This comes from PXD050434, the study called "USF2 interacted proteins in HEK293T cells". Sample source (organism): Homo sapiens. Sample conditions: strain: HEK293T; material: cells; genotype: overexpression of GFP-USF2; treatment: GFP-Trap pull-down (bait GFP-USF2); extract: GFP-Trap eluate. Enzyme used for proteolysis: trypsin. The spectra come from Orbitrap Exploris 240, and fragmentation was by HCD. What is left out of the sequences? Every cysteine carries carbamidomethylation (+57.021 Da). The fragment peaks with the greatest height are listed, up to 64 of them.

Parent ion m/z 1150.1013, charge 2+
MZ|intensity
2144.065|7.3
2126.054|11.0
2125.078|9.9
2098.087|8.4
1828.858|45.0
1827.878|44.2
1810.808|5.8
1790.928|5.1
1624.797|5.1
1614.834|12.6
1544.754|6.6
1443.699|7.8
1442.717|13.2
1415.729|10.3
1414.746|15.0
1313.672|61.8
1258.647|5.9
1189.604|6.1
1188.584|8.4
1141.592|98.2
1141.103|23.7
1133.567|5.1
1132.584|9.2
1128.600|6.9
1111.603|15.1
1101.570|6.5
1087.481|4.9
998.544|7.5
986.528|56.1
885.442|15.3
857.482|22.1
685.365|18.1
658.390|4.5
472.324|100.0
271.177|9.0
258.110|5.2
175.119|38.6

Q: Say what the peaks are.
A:
175.119: y1
472.324: y4
658.390: y6
857.482: y8
986.528: y9
1188.584: y11
1414.746: y13
1614.834: y15
685.365: b6
885.442: b8
1111.603: b10
1313.672: b12
1442.717: b13
1827.878: b17
2125.078: b20
271.177: y2-NH3
2126.054: y20-NH3
1624.797: b15-NH3
1141.103: p-H2O(2+)
1141.592: p-NH3(2+)

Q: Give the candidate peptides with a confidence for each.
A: RIAQSEAELISDEAQADLALR, 99%

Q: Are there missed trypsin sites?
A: 1 left uncut: after R1.

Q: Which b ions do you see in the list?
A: b6, b8, b10, b12, b13, b17 and b20.